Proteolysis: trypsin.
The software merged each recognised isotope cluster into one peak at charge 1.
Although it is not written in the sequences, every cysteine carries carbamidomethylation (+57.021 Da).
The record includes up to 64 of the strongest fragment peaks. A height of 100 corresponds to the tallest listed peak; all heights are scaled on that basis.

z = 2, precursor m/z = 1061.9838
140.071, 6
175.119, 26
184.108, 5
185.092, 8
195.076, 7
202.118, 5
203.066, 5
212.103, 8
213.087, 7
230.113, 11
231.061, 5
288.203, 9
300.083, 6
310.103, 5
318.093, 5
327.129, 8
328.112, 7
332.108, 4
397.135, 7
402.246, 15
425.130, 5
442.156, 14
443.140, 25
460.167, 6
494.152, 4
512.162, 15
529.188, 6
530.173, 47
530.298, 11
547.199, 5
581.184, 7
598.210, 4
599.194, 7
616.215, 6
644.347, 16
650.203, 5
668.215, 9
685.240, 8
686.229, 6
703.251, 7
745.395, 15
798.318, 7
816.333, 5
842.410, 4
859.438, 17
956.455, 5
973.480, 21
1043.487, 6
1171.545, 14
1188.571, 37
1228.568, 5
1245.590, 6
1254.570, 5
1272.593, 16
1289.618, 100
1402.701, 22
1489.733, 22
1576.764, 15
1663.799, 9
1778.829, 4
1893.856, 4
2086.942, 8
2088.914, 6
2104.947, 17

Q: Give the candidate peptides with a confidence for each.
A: {"QTDDSSSITQSNNTNQNIR": "high, 99%"}

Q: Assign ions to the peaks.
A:
y1: 175.119
y2: 288.203
y3: 402.246
y5: 644.347
y6: 745.395
y7: 859.438
y8: 973.480
y10: 1188.571
y11: 1289.618
y12: 1402.701
y13: 1489.733
y14: 1576.764
y15: 1663.799
y16: 1778.829
y17: 1893.856
b2: 230.113
b4: 460.167
b5: 547.199
y7-NH3: 842.410
y8-NH3: 956.455
y9-NH3: 1043.487
y10-NH3: 1171.545
y11-NH3: 1272.593
b2-H2O: 212.103
b2-NH3: 213.087
b3-H2O: 327.129
b3-NH3: 328.112
b4-H2O: 442.156
b4-NH3: 443.140
b5-H2O: 529.188
b5-NH3: 530.173
b6-H2O: 616.215
b7-H2O: 703.251
b8-H2O: 816.333
a2: 202.118
internal-DS: 203.066
internal-DD: 231.061
internal-DDS-H2O: 300.083
internal-DDS: 318.093
internal-TDD: 332.108

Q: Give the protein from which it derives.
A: Pericentriolar material 1 protein isoform X1 (LOC118263569, A0A9R0EFY6, Spodoptera frugiperda), residues 1063 to 1081 (shared; other genes: 1).